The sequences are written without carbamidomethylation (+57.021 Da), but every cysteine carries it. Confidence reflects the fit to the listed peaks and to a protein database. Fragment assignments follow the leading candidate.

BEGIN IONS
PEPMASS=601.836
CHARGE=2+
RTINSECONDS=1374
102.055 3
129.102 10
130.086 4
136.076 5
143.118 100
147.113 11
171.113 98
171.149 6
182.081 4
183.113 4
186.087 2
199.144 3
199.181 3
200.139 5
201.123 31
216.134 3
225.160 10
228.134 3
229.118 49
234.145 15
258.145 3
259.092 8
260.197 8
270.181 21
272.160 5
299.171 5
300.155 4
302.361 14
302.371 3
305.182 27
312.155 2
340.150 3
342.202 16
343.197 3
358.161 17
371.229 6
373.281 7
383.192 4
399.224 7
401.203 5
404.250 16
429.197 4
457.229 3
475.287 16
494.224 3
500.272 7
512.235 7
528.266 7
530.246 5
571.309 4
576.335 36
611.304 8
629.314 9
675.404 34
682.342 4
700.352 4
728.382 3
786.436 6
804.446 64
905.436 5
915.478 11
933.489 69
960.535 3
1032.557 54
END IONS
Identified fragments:
y1: 147.113
y2: 234.145
y3: 305.182
y4: 404.250
y5: 475.287
y6: 576.335
y7: 675.404
y8: 804.446
y9: 933.489
y10: 1032.557
b2: 171.113
b3: 270.181
b4: 399.224
b5: 528.266
b7: 728.382
y1-H2O: 129.102
y1-NH3: 130.086
y2-H2O: 216.134
y8-H2O: 786.436
y9-H2O: 915.478
a2: 143.118
a4: 371.229
a5: 500.272
internal VV-CO: 171.149
internal VT-H2O: 183.113
internal VV: 199.144
internal VT: 201.123
internal VE: 229.118
internal VAS: 258.145
internal EE: 259.092
internal VTA: 272.160
internal VEE-H2O: 340.150
internal TAVA: 343.197
internal VEE: 358.161
internal EVTA: 401.203
internal VVEE: 457.229
imm(E): 102.055
Top hit: AVVEEVTAVASK (confident)
Modifications: none; Matched intensity: 84%; Backbone bonds with an ion: 10 of 11; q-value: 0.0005; From protein: Large ribosomal subunit protein uL10 (rplJ, Q5ZYQ2); Residues: 10-21; Taxon: Legionella pneumophila; Observed mass: 1201.657 Da; Residues whose order the peaks leave open: A1-V2

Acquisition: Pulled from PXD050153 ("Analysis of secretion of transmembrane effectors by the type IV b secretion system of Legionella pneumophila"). Organism of origin: Legionella pneumophila. The enzyme used for digestion was trypsin. Instrument: Q Exactive (fragmentation by HCD).